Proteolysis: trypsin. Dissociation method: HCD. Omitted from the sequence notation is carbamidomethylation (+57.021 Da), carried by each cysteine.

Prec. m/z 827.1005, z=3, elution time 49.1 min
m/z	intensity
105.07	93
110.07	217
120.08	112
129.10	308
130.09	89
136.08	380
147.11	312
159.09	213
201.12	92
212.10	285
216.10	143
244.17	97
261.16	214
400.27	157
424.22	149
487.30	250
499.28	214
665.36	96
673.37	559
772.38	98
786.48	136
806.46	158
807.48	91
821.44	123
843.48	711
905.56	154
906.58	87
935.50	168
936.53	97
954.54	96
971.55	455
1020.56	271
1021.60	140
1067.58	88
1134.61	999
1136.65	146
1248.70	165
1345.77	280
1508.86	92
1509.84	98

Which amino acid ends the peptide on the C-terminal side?
Lysine, written K.

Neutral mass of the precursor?
2478.280 Da, i.e. (m/z − 1.00728) × 3.

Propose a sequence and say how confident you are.
* GVWRPPLVDNPNYQGIWSPRK (confidence 0.99)

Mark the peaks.
a2+ (129.10) | y1-NH3+ (130.09) | immonium Y (136.08) | y1+ (147.11) | immonium W (159.09) | int. NP (212.10) | y3+ (400.27) | y4+ (487.30) | b4+ (499.28) | y5+ (673.37) | b7+ (806.46) | p-NH3+++ (821.44) | y7+ (843.48) | y8+ (971.55) | b9+ (1020.56) | b10+ (1134.61)

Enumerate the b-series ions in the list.
b4, b7, b9 and b10.